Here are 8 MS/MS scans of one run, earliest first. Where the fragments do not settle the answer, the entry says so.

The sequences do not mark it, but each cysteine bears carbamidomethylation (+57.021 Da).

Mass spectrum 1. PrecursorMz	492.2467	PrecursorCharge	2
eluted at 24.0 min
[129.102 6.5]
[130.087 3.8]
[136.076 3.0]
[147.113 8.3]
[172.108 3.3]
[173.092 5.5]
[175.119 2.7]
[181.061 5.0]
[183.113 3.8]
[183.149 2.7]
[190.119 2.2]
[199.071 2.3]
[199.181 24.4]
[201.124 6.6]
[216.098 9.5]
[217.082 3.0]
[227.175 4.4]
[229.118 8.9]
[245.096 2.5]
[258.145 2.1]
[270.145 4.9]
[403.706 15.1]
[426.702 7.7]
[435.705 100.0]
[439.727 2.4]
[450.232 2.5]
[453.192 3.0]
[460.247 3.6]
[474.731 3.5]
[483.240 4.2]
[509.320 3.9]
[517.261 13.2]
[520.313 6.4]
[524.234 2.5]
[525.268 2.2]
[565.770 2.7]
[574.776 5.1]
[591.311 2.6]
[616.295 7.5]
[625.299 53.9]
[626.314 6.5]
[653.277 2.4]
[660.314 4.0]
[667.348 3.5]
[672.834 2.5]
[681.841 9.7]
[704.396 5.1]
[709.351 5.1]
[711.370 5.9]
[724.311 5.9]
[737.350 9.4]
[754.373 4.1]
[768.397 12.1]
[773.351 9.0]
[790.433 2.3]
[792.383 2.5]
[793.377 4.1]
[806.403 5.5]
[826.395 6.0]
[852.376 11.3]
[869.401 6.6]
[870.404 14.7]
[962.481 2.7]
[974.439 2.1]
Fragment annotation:
| m/z | ion |
|---|---|
| 147.113 | y1 |
| 520.313 | y4 |
| 667.348 | y5 |
| 768.397 | y6 |
| 216.098 | b2 |
| 129.102 | y1-H2O |
| 130.087 | y1-NH3 |
| 704.396 | y6-CH4SO |
| 439.727 | y7-H2O^2 |
| 199.071 | b2-NH3 |
| 460.247 | precursor-CH4SO^2 |
| 483.240 | precursor-H2O^2 |
| 136.076 | imm(Y) |
Suggested sequence: SQTM[Oxidation]PYLK, probability 0.85 / none of these, probability 0.15
Elemental formula: C43H70N10O14S | Calculated mass: 982.4794 Da
Probably co-isolated: IPM[Oxidation]TASGYK, 2+, precursor 492.25. Ions: y5 525.268, y6 626.314, y7 773.351, y8 870.404

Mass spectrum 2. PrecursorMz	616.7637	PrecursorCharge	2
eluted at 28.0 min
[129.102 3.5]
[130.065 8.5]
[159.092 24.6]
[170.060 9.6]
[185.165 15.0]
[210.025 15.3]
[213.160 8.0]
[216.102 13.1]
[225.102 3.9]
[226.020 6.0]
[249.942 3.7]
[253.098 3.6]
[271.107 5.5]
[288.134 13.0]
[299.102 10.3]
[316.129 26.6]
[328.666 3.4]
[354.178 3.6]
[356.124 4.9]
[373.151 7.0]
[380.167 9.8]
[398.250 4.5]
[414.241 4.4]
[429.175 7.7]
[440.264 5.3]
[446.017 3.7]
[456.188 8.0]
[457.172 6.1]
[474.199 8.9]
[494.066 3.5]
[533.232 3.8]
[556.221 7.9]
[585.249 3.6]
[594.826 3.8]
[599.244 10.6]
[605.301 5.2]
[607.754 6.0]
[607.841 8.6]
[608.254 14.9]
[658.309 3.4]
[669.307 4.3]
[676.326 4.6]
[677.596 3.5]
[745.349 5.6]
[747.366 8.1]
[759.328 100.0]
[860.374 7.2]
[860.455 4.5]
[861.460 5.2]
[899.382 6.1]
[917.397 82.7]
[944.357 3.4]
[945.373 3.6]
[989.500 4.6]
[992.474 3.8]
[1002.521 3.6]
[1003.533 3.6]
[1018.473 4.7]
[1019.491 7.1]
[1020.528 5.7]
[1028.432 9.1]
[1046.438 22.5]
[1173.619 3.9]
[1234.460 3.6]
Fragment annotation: no ion series assigned
Suggested sequence: no peptide assigned

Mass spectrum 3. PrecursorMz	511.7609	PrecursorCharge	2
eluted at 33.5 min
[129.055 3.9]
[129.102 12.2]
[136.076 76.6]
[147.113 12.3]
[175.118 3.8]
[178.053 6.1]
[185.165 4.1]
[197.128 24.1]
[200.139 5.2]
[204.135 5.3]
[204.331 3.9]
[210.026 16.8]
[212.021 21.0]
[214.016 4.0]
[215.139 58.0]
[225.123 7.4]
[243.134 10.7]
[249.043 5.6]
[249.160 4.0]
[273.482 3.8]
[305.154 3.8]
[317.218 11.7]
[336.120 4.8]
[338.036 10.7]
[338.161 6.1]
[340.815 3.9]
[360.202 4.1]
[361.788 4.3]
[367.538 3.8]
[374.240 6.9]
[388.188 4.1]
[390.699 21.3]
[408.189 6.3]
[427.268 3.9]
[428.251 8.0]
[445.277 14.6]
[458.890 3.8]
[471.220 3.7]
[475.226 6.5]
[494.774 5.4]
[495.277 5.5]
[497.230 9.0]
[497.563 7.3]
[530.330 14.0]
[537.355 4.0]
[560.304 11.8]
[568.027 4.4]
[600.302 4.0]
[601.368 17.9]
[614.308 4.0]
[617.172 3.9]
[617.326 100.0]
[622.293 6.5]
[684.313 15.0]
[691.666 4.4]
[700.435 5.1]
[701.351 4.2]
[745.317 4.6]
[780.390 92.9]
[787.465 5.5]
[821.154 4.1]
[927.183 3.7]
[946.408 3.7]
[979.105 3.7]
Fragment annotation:
| m/z | ion |
|---|---|
| 147.113 | y1 |
| 317.218 | y3 |
| 445.277 | y4 |
| 560.304 | y5 |
| 617.326 | y6 |
| 780.390 | y7 |
| 390.699 | y7^2 |
| 243.134 | b2 |
| 129.102 | y1-H2O |
| 427.268 | y4-H2O |
| 428.251 | y4-NH3 |
| 600.302 | y6-NH3 |
| 225.123 | b2-H2O |
| 388.188 | b3-H2O |
| 745.317 | b7-H2O |
| 215.139 | a2 |
| 336.120 | internal YGD |
| 136.076 | imm(Y) |
Suggested sequence: ELYGDQGIK, probability 0.98
Elemental formula: C45H71N11O16 | Calculated mass: 1021.5080 Da
Probably co-isolated: AKAEQM[Oxidation]ASVAGVGLGK, 3+, precursor 511.61. Ions: b2 200.139, y2 204.135, y4 374.240, y6 530.330, y7 601.368, y8 700.435, y9 787.465

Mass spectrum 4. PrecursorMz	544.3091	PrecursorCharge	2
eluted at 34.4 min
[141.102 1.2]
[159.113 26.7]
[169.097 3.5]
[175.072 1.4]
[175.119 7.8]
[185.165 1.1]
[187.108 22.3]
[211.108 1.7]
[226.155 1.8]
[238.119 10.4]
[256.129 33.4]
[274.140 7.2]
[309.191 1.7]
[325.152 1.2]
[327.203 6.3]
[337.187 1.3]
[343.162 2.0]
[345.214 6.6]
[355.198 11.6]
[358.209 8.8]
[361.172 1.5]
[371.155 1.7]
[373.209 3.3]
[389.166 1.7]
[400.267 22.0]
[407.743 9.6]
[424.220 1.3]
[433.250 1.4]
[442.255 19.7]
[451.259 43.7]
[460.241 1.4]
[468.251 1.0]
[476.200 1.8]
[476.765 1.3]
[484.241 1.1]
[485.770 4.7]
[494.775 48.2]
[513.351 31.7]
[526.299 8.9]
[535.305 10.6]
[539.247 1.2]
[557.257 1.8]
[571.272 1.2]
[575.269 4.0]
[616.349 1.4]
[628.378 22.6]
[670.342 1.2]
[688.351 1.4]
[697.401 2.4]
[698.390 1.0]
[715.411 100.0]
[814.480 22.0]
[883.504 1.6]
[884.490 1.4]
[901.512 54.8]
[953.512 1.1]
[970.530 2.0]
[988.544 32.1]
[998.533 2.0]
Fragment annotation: no ion series assigned
Suggested sequence: no reliable match

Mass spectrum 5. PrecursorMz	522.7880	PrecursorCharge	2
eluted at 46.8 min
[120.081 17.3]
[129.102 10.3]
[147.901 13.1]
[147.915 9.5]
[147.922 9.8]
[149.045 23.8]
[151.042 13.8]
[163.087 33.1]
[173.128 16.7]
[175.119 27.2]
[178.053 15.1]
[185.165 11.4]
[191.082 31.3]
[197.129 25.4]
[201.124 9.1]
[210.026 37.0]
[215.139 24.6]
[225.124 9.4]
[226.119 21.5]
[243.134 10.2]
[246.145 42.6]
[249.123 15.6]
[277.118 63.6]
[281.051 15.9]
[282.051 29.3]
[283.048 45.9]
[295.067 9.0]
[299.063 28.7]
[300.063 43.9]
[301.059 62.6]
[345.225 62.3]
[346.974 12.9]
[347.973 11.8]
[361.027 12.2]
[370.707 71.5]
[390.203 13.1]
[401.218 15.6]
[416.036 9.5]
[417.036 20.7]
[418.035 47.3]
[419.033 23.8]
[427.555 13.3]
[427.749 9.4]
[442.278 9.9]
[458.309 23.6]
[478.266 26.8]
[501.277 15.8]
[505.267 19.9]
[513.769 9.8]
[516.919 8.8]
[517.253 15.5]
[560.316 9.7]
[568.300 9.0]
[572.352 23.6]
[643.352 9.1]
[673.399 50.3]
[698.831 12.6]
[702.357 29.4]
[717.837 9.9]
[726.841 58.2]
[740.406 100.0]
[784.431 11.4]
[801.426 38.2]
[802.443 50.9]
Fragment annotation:
| m/z | ion |
|---|---|
| 175.119 | y1 |
| 345.225 | y3 |
| 458.309 | y4 |
| 572.352 | y5 |
| 673.399 | y6 |
| 802.443 | y7 |
| 243.134 | b2 |
| 784.431 | y7-H2O |
| 225.124 | b2-H2O |
| 215.139 | a2 |
Suggested sequence: ELETNIGLR, probability 0.98
Elemental formula: C44H77N13O16 | Calculated mass: 1043.5611 Da

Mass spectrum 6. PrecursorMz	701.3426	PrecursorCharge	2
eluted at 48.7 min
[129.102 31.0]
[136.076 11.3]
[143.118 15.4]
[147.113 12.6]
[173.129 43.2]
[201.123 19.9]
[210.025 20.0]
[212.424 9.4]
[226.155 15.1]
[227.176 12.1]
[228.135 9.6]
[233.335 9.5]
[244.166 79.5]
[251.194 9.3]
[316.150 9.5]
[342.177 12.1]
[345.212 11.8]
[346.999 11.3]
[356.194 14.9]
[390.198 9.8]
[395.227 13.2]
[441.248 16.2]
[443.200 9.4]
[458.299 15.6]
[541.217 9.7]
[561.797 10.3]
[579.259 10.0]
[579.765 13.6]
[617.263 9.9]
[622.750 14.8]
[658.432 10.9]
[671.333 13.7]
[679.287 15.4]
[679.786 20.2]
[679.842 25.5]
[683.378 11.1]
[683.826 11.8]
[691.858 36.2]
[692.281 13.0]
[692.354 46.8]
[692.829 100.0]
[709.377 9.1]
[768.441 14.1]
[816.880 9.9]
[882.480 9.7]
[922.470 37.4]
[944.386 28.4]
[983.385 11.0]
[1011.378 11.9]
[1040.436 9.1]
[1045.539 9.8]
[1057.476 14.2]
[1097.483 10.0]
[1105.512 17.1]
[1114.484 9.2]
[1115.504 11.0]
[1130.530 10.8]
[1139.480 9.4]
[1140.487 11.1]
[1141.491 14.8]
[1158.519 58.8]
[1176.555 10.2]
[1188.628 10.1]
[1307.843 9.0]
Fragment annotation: no ion series assigned
Suggested sequence: not identified

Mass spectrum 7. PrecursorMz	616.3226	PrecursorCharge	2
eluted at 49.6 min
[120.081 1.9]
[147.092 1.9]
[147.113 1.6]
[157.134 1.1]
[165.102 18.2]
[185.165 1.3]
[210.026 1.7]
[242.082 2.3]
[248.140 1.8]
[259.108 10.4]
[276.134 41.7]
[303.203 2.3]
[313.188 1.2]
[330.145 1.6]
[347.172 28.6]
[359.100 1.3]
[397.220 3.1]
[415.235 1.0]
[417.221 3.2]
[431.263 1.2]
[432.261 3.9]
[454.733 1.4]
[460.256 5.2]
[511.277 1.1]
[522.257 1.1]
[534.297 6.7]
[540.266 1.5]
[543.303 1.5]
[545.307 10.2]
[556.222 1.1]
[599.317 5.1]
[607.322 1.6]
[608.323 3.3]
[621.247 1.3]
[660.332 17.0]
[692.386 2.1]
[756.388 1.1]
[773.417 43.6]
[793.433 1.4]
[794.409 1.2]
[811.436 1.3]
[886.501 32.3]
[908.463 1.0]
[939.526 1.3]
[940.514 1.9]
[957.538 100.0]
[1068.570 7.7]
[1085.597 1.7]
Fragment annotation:
| m/z | ion |
|---|---|
| 417.221 | y4 |
| 692.386 | y6 |
| 793.433 | y7 |
| 397.220 | y7^2 |
| 908.463 | y8 |
| 454.733 | y8^2 |
| 511.277 | y9^2 |
| 540.266 | b5 |
| 522.257 | b5-H2O |
| 607.322 | precursor-H2O^2 |
| 120.081 | imm(F) |
Suggested sequence: [Gln->pyro-Glu]-QVIDTFKGQGR, probability 0.80 / none of these, probability 0.20
Probably co-isolated: FQAILDNQGVK, 2+, precursor 616.84. Ions: y1 147.113, b2 276.134, y3 303.203, b3 347.172, y4 431.263, b4 460.256, y5 545.307, y6 660.332, y7 773.417, y8 886.501, y9 957.538, y10 1085.597

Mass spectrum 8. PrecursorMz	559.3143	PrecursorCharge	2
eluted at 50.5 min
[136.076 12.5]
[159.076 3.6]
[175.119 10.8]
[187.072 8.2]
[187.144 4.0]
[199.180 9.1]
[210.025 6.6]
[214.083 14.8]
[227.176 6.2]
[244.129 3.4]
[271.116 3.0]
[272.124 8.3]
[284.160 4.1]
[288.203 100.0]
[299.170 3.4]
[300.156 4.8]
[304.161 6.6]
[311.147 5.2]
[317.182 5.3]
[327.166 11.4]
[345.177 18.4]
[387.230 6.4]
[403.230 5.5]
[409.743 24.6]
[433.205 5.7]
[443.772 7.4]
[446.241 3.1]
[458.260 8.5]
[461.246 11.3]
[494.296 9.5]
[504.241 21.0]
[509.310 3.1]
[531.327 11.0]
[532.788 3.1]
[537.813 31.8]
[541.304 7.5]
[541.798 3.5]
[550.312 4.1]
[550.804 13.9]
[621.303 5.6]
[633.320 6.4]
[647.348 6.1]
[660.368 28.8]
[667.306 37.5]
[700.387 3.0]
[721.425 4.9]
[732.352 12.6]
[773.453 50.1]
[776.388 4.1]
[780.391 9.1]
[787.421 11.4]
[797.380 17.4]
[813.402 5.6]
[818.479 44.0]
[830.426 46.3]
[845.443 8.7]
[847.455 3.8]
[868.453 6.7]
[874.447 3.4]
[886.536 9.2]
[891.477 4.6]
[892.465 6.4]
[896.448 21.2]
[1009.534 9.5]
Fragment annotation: no ion series assigned
Suggested sequence: unidentified

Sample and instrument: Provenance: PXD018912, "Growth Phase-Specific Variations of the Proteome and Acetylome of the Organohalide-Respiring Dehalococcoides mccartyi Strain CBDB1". Sample organism: Dehalococcoides mccartyi CBDB1. The study examines how the proteome and the lysine acetylome of the organohalide-respiring bacterium Dehalococcoides mccartyi strain CBDB1 change across growth phases when it grows on 1,2,3-trichlorobenzene. Triplicate cultures were harvested in exponential and stationary phase. A second experiment also covered the inoculum and a control culture without electron acceptor, alongside transcript quantification of reductive dehalogenase genes. Urea lysis with freeze/thaw and sonication, DTT/IAA, trypsin digestion, C18 desalting; acetyl-lysine peptides enriched with PTMScan antibody beads; nanoLC C18 100 min gradient, Orbitrap Fusion or Q Exactive HF, HCD data-dependent acquisition. Digestion enzyme: trypsin.